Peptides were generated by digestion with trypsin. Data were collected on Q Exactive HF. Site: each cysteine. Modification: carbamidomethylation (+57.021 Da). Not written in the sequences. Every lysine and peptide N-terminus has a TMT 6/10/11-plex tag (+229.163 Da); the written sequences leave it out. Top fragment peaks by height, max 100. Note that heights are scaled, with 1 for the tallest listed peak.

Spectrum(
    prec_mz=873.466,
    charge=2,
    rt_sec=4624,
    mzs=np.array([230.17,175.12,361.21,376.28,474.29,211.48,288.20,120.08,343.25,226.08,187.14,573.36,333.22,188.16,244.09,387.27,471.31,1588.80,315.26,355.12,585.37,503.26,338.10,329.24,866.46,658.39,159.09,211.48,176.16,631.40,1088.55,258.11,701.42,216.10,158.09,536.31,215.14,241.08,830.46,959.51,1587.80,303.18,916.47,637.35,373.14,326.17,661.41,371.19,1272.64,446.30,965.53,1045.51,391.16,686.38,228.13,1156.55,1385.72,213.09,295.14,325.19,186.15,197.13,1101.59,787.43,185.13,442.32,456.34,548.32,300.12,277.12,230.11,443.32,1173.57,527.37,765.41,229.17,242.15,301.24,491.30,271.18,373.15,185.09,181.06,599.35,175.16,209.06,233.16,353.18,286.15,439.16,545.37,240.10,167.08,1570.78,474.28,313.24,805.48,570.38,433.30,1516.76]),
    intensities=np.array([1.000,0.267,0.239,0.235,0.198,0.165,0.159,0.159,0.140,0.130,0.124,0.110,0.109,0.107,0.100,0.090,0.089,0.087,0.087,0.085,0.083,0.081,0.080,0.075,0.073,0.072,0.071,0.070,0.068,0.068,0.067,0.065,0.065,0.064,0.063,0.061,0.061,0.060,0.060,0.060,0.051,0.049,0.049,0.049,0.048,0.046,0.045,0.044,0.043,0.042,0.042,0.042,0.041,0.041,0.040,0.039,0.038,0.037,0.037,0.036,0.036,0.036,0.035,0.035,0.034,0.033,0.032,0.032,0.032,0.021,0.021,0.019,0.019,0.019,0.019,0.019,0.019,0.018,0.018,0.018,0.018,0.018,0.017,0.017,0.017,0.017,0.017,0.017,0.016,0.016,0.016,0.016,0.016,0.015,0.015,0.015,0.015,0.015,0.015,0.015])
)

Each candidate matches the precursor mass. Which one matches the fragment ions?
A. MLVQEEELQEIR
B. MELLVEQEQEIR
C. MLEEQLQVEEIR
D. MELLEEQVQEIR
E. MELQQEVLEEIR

The answer is A.

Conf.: very high, 99%
Peak assignments: 230.17 -> whole tag, 175.12 -> y1, 361.21 -> b1, 474.29 -> b2, 288.20 -> y2, 573.36 -> b3, 333.22 -> a1, 658.39 -> y5, 1088.55 -> b7, 701.42 -> b4, 158.09 -> y1-NH3, 830.46 -> b5, 959.51 -> b6, 916.47 -> y7, 371.19 -> int(ELQ), 1272.64 -> y10, 446.30 -> a2, 1045.51 -> y8, 1156.55 -> y9-NH3, 1385.72 -> y11, 787.43 -> y6, 1173.57 -> y9, 271.18 -> y2-NH3, 353.18 -> int(ELQ-H2O), 545.37 -> a3